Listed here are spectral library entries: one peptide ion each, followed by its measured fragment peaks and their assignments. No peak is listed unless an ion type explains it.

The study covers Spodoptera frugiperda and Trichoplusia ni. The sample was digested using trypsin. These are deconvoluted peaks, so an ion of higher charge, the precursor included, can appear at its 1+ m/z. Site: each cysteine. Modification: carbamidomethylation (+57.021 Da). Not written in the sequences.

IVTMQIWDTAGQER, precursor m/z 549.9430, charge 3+
159.092 60 immonium W
173.129 5 int. VT-CO
175.119 22 y1
185.165 44 a2
201.123 10 int. VT
213.160 20 b2
242.150 6 int. QI
260.108 8 int. MQ
296.199 6 b3-H2O
314.207 10 b3
361.154 31 int. TMQ
474.240 8 int. TMQI
489.243 69 y4
560.278 45 y5
573.308 10 b5
661.327 59 y6
686.396 7 b6
776.355 100 y7
944.431 19 y8-H2O
962.436 50 y8
1057.519 7 y9-H2O
Conf.: 99%

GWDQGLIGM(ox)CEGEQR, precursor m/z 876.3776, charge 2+
159.092 7 immonium W
175.120 5 y1
216.114 13 a2
244.108 19 b2
301.115 7 int. DQG
303.178 12 y2
359.137 7 b3
489.241 14 y4
778.319 14 y6
867.383 4 precursor-H2O^2
918.374 100 y8-CH4SO
982.373 71 y8
1031.460 54 y9-CH4SO
1095.448 39 y9
1144.542 5 y10-CH4SO
1201.565 47 y11-CH4SO
1265.552 15 y11
Conf.: 99%

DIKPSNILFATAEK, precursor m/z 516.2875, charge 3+
120.081 14 immonium F
129.102 15 y1-H2O
147.113 7 y1
191.118 2 int. FA-CO
201.123 13 a2
219.113 2 int. FA
229.116 2 b2
258.146 4 y2-H2O
276.156 4 y2
299.136 3 int. PSN
347.193 10 y3
412.219 4 int. PSNI
448.240 13 y4
519.279 24 y5
638.317 9 b6-NH3
655.343 55 b6
659.870 3 y12^2
666.347 100 y6
750.420 2 b7-H2O
751.404 3 b7-NH3
768.427 49 b7
779.431 32 y7
Conf.: 99%

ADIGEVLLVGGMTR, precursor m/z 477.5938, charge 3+
158.093 1 y1-NH3
159.077 4 a2
171.113 1 int. IG
175.119 4 y1
185.165 4 int. VL-CO
187.072 7 b2
199.181 1 int. LL-CO
201.123 2 int. DI-CO
213.160 3 int. VL
227.176 2 int. LL
229.118 2 int. DI
259.140 5 y2-NH3
276.167 3 y2
286.140 12 int. DIG
300.156 8 b3
347.138 1 int. GGMT
357.177 2 b4
399.224 10 int. IGEV
407.206 3 y3
415.183 2 int. DIGE
458.221 2 a5
464.229 15 y4
468.210 2 b5-H2O
486.218 8 b5
504.225 4 y5-NH3
521.250 100 y5
557.293 4 a6
567.279 3 b6-H2O
585.288 17 b6
603.293 2 y6-NH3
620.319 52 y6
670.378 3 a7
680.362 3 y13^2
698.373 13 b7
733.403 23 y7
811.457 3 b8
846.488 10 y8
945.558 2 y9
1131.620 2 y11
Conf.: 99%

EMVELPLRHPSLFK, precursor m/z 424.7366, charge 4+
120.081 5 immonium F
129.103 7 y1-H2O
130.087 5 y1-NH3
147.113 7 y1
167.082 42 int. PS-H2O
185.092 7 int. PS
201.124 12 int. SL
229.119 15 int. VE
233.096 5 a2
243.080 3 b2-H2O
276.171 2 y2-H2O
280.166 2 int. PSL-H2O
294.181 12 y2
298.176 3 int. PSL
342.149 2 b3-H2O
367.246 5 int. PLR
407.265 4 y3
494.299 8 y4
504.303 10 int. PLRH
591.352 31 y5
688.389 8 int. PLRHPS
728.417 8 y6
884.511 6 y7
997.597 10 y8
1077.631 14 y9-NH3
1094.649 100 y9
1207.733 30 y10
1318.765 23 y11-H2O
1336.776 26 y11
1435.845 2 y12
Conf.: 99%